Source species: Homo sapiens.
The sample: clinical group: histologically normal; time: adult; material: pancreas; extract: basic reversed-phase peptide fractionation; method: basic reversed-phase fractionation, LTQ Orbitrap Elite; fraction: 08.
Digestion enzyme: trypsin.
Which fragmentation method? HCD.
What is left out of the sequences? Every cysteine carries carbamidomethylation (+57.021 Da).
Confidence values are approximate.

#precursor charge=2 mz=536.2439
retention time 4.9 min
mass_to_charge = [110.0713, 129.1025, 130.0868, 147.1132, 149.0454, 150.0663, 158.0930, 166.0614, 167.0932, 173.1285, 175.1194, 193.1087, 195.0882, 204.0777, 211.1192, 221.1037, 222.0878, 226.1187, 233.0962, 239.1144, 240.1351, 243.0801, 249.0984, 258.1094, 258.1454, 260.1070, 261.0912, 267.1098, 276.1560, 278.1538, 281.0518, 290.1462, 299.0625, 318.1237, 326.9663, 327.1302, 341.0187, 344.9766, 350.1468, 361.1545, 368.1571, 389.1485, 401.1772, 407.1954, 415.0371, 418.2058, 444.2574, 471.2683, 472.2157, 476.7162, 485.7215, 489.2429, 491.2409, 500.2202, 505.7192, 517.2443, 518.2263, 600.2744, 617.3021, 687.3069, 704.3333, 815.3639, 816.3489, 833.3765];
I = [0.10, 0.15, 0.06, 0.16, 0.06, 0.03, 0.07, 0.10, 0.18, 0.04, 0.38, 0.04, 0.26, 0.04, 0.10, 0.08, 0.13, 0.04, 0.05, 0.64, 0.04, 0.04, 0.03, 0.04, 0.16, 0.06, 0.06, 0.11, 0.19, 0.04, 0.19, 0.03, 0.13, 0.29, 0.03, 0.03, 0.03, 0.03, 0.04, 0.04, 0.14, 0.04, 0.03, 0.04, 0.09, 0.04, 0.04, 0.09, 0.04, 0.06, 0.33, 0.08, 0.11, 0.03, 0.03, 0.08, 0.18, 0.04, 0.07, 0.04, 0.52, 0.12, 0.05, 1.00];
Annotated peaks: {"110.0713": "imm(H)", "158.0930": "y1-NH3", "175.1194": "y1", "211.1192": "a2", "221.1037": "b2-H2O", "239.1144": "b2", "249.0984": "int HE-H2O", "267.1098": "int HE", "290.1462": "y2", "350.1468": "b3-H2O", "368.1571": "b3", "401.1772": "y3-NH3", "418.2058": "y3", "472.2157": "y4-NH3", "476.7162": "y8-H2O++", "485.7215": "y8++", "489.2429": "y4", "600.2744": "y5-NH3", "617.3021": "y5", "687.3069": "y6-NH3", "704.3333": "y6", "815.3639": "y7-H2O", "816.3489": "y7-NH3", "833.3765": "y7"}
First choice: THESQAQDR [very strong]
Formula: C41H66N16O18
Calculated monoisotopic mass: 1070.4741 Da
Intensity explained: 54%
Source protein: Prostacyclin synthase (PTGIS, Q16647)
Location: 189-197
Organism: Homo sapiens
Neutral mass: 1070.473 Da